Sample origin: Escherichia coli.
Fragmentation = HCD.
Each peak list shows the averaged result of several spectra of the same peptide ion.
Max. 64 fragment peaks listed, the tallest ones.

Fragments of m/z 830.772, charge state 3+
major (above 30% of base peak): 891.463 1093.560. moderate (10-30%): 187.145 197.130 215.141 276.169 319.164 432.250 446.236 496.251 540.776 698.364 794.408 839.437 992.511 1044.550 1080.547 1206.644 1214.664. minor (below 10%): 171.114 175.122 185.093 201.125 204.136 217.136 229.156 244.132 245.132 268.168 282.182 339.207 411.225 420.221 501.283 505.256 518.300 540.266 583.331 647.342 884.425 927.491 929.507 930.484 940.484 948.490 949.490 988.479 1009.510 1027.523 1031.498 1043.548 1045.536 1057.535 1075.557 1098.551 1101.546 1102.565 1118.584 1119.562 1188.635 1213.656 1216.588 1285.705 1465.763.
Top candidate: TLSPFAWFAALAGIN[Deamidated]NAQAIIDGK, probability 0.45 / TLSPFAWFAALAGINN[Deamidated]AQAIIDGK, probability 0.40
The fragments leave the site open.
Taxon: Escherichia coli
Peak labels for the leading candidate: 187.145 a2 | 197.130 b2-H2O | 204.136 y2 | 215.141 b2 | 319.164 y3 | 432.250 y4 | 929.507 y9 | 1027.523 y10-NH3 | 1044.550 y10 | 1045.536 y10 isotope | 1214.664 y12 | 1285.705 y13